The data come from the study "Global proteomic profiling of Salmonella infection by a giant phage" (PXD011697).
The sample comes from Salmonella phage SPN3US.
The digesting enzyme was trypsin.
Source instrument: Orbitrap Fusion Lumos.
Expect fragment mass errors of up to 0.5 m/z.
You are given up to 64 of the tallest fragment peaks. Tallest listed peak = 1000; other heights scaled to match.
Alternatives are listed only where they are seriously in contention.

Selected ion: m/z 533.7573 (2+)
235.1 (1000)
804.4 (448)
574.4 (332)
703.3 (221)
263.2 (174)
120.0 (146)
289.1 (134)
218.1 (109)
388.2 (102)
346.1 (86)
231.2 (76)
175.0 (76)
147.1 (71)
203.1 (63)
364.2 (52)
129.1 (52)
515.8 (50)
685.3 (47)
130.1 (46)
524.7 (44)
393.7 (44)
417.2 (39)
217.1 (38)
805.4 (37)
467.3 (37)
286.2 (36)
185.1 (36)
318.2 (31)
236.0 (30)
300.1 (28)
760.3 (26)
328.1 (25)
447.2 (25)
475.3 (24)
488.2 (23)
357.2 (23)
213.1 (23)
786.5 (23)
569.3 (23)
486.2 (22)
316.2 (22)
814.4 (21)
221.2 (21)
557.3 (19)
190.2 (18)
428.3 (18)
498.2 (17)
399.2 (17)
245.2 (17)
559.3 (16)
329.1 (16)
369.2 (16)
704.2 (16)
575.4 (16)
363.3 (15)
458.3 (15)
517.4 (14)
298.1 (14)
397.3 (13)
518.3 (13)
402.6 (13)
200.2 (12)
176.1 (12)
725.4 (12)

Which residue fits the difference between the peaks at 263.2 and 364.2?
The distance between the peaks is 101.0, which fits the residue mass of threonine (T), 101.0.

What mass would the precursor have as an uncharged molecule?
1065.500 Da. Working: subtract the proton mass 1.00728 from the m/z, then multiply by 2.

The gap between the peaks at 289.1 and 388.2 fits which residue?
The observed gap, 99.1, agrees with the residue mass of valine (V), 99.1.

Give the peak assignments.
a2 at 235.1; y8 at 804.4; y6 at 574.4; y7 at 703.3; b2 at 263.2; imm F at 120.0; y3 at 289.1; y2 at 218.1; y4 at 388.2; b3-H2O at 346.1; y1 at 147.1; b3 at 364.2; y1-H2O at 129.1; y7-H2O at 685.3; parent-H2O++ at 524.7; y8 iso1 at 805.4; b7-H2O at 760.3; b4-H2O at 475.3; y7 iso1 at 704.2; y6 iso1 at 575.4

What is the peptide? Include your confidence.
1. DFTEGEVAAK [0.99]

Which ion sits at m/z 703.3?
The identity of the m/z 703.3 peak is y7: the last 7 residues (EGEVAAK), charge 1+.

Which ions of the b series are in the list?
b2 and b3.